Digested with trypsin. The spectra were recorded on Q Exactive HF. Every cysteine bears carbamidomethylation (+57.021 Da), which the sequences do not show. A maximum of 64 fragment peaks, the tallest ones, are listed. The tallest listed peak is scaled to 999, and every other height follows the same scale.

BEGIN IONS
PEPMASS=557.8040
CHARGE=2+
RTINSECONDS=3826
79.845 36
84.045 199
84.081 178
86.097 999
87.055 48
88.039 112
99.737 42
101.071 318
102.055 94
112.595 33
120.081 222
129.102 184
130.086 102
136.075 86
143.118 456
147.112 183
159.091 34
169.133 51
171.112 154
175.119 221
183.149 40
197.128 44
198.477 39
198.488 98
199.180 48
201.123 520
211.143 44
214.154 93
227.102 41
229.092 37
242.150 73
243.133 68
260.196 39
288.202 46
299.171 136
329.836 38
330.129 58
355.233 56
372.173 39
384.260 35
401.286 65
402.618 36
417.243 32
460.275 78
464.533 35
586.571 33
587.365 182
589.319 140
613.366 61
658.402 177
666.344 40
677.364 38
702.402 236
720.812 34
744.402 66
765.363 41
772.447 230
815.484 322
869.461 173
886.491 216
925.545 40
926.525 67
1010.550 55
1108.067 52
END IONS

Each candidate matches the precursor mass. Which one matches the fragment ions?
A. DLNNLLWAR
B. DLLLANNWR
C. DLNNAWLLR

It is C, DLNNAWLLR.

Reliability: almost certain, 99%
What each peak is:
m/z 86.10: L/I immonium
m/z 87.06: N immonium
m/z 88.04: a(1)
m/z 159.09: W immonium
m/z 175.12: y(1)
m/z 201.12: a(2)
m/z 288.20: y(2)
m/z 384.26: y(3)-NH3
m/z 401.29: y(3)
m/z 587.37: y(4)
m/z 658.40: y(5)
m/z 772.45: y(6)
m/z 869.46: y(7)-NH3
m/z 886.49: y(7)
Probably co-isolated: GLQLLEEAIK (2+), giving y(1) 147.11, b(2) 171.11, y(2) 260.20, b(3) 299.17, y(4) 460.28, y(5) 589.32, y(6) 702.40, y(7) 815.48